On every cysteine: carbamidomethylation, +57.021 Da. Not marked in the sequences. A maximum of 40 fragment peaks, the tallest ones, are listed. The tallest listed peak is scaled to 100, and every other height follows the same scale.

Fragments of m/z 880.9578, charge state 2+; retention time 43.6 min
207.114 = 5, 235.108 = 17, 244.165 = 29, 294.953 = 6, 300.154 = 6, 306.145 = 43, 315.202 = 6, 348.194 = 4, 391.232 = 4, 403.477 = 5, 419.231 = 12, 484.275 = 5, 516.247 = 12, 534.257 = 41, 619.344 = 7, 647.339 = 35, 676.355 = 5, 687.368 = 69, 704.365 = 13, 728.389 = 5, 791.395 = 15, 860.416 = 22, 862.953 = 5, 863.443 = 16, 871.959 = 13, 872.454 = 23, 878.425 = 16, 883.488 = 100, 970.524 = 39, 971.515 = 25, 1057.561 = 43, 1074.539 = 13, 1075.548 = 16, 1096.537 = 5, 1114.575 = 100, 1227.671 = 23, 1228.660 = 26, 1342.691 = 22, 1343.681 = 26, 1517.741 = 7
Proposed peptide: AYALDLGSSPVPSSTAPK (0.99)
Elemental formula: C78H125N19O27
Calculated mass: 1759.8992 Da
Precursor mass error: +1.0 ppm
Share of listed intensity explained: 86%
Bonds covered: 11 of 17
Protein's organism: Homo sapiens
Precursor neutral mass: 1759.901 Da
Order taken from the database: A1-Y2, P10-V11, P12-T15, P17-K18
Fragment matches: y2 +PK = 244.165; y3 +A = 315.202; y7 = 687.368; y9 +PV = 883.488; y10 +S = 970.524; y11 +S = 1057.561; y12 +G = 1114.575; y13 +L = 1227.671; y14 +D = 1342.691; y15(2+) +L = 728.389; b2 +AY = 235.108; b3 +A = 306.145; b4 +L = 419.231; b5 +D = 534.257; b6 +L = 647.339; b7 +G = 704.365; b8 +S = 791.395; b9 +S = 878.425; b11 +PV = 1074.539; b16 = 1517.741; b5-H2O = 516.247; b9-H2O = 860.416; a2 = 207.114; a4 = 391.232; a6 = 619.344; p-H2O(2+) = 871.959; p-NH3(2+) = 872.454; ALD internal = 300.154; YAL internal = 348.194; b11 13C = 1075.548

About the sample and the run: Biological source: Homo sapiens. Which fragmentation method? HCD.